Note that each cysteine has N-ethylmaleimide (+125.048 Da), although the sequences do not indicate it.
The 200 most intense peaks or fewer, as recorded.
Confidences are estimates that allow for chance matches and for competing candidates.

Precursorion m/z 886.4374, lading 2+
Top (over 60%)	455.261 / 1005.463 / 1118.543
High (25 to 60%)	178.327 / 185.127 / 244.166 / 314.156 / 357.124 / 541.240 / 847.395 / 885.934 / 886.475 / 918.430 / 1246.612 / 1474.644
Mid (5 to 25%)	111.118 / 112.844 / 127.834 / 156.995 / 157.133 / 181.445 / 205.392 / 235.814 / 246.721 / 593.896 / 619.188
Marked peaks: 157.133 a2, 185.127 b2, 244.166 y2, 357.124 internal-CGA, 455.261 y4, 847.395 y7, 918.430 y8, 1005.463 y9, 1118.543 y10, 1246.612 y12
Peptide: IALCGAISAYNDPNPK, probability 99%
Formula: C78H122N20O25S
Theoretical neutral mass: 1770.8611 Da
Matched intensity: 53%
Bonds covered: 8 of 15
Precursor neutral mass: 1770.860 Da
Order not fixed by the main ion series: I1-A2, L3-C4, G5-A6, Y10-D12, P13-N14, P15-K16

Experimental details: The study covers Yarrowia lipolytica and Rhodotorula toruloides. The sample: strain: IFO0880; material: cells; method: label-free data-dependent acquisition, Orbitrap Fusion Lumos. The proteins underwent trypsin digestion. How were the ions fragmented? By HCD.